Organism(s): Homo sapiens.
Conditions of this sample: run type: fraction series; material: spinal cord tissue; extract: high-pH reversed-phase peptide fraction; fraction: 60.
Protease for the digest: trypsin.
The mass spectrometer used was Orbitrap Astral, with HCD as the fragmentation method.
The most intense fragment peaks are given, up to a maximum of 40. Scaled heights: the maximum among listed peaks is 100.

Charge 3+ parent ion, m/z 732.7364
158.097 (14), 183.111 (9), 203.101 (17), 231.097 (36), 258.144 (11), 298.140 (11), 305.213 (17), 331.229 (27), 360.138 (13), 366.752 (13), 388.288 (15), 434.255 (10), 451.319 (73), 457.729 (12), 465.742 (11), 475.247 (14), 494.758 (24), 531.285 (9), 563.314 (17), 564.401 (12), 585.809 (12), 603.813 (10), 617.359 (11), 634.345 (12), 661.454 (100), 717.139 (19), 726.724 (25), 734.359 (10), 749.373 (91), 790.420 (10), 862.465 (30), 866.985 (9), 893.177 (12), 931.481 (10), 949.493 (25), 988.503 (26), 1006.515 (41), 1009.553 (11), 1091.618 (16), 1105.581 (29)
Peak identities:
451.32  y1 +K(tmtpro)
564.40  y2 +L
661.45  y3 +P
331.23  y3²⁺
366.75  y4²⁺ +A
1091.62  y7 +TEE
563.31  b3 +(tmtpro)-SNG
634.35  b4 +A
749.37  b5 +D
862.47  b6 +L
949.49  b7 +S
1006.52  b8 +G
1105.58  b9 +V
931.48  b7-H2O
988.50  b8-H2O
726.72  prec-H2O³⁺
203.10  int(TE-CO)
231.10  int(TE)
258.14  int(LSG)
298.14  int(EAP)
360.14  int(TEE)
305.21  cleaved tag
Possible sequences: {"(tmtpro)-SNGADLSGVTEEAPLK(tmtpro)": "secure, 99%"}
Modifications: a TMTpro tag on the N-terminus and a TMTpro tag on K16; Formula: C82[13C]14H160N20[15N]4O33; Theoretical neutral mass: 2195.1931 Da; Mass error: -2.6 ppm; Share of listed intensity explained: 75%; From protein: Alpha-1-antitrypsin (SERPINA1, P01009); Protein positions: 337-352; Species: Homo sapiens; Specificity: one end was not made by the enzyme; Residues the ladder does not order: S1-G3, T10-E12